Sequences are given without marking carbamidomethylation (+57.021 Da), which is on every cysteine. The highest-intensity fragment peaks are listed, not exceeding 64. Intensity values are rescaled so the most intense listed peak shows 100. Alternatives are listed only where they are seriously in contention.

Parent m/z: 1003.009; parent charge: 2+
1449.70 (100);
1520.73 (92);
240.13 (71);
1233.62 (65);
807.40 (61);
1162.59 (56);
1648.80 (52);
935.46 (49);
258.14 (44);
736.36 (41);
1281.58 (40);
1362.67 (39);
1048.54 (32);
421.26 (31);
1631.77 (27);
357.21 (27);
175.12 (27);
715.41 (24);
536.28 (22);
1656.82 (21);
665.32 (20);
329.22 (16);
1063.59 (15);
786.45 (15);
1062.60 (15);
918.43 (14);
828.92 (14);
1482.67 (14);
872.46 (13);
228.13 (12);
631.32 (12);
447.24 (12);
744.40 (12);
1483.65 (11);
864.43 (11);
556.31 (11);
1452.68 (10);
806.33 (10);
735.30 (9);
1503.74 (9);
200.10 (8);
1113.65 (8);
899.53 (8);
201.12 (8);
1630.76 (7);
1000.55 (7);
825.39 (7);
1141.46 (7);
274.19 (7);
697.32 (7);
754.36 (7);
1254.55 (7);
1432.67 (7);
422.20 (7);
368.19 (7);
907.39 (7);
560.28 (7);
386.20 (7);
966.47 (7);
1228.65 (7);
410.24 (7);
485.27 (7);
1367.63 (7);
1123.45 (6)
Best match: GSLVQASEANLQAAQ(deam)DFVR
Match probability: 99%
Formula: C85H137N25O31
Theoretical neutral mass: 2003.9912 Da
Explained intensity: 71%
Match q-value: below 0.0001
Protein match: Inter-alpha-trypsin inhibitor heavy chain H1 (ITIH1, P19827)
Protein positions: 342-360
Organism: Homo sapiens
Measured neutral mass: 2004.003 Da
Residues whose order the peaks leave open: G1-L3
Fragment ions: 175.12 is y1; 200.10 is int(QA); 201.12 is int(SL); 228.13 is int(VQ); 240.13 is b3-H2O; 258.14 is b3; 274.19 is y2; 329.22 is a4; 357.21 is b4; 386.20 is int(VQAS); 421.26 is y3; 485.27 is b5; 536.28 is y4; 556.31 is b6; 665.32 is y5; 736.36 is y6; 807.40 is y7; 918.43 is y8-NH3; 935.46 is y8; 1048.54 is y9; 1162.59 is y10; 1233.62 is y11; 1362.67 is y12; 1432.67 is y13-NH3; 1449.70 is y13; 1520.73 is y14; 1631.77 is y15-NH3; 1648.80 is y15

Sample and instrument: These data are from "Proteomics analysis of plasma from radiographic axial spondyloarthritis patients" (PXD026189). Sample origin: Homo sapiens. Plasma depleted of six abundant proteins (Hu6 affinity cartridge), short SDS-PAGE migration, single band excised, trypsin digestion, label-free LC-MS/MS on Q Exactive HF. Recorded for this sample: material: depleted plasma; treatment: adalimumab; clinical group: axial spondyloarthritis, non-responder. Peptides were produced with trypsin as the protease. Acquisition was done on Q Exactive HF.